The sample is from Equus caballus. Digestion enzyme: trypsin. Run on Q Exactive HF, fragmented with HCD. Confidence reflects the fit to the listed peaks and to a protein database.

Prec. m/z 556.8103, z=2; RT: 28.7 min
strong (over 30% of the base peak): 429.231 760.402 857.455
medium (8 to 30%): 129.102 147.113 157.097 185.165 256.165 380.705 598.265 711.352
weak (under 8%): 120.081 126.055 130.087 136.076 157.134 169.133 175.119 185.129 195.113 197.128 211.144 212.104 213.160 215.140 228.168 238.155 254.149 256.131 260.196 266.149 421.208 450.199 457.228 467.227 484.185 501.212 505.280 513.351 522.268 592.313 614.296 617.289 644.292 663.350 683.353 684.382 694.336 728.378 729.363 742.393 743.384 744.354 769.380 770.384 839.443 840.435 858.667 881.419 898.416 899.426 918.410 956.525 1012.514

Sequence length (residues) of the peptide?
11 residues long.

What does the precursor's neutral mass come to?
A neutral mass of 1111.606 Da follows from (m/z − 1.00728) × 2.

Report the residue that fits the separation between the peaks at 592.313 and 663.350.
Gap of 71.037 observed, consistent with residue mass 71.037 for alanine (A).

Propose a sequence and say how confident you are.
GVVPPASNMLK, 0.99

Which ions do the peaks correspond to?
y1	147.113
y2	260.196
y4	505.280
y5	592.313
y6	663.350
y7	760.402
y7 2+	380.705
y8	857.455
y8 2+	429.231
y9	956.525
b2	157.097
b3	256.165
y1-NH3	130.087
y7-H2O	742.393
y8-H2O	839.443
y8-NH3	840.435
b3-H2O	238.155
a2	129.102
a3	228.168
internal VP-CO	169.133
internal PP	195.113
internal VP	197.128
internal PAS	256.131
internal PPA	266.149
internal PPASN	467.227
internal PASNM	501.212
internal PPASNM	598.265
internal PASNML	614.296

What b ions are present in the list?
b2 and b3.

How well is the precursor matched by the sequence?
The calculated m/z comes out at 556.8103, for an error of +0.1 ppm.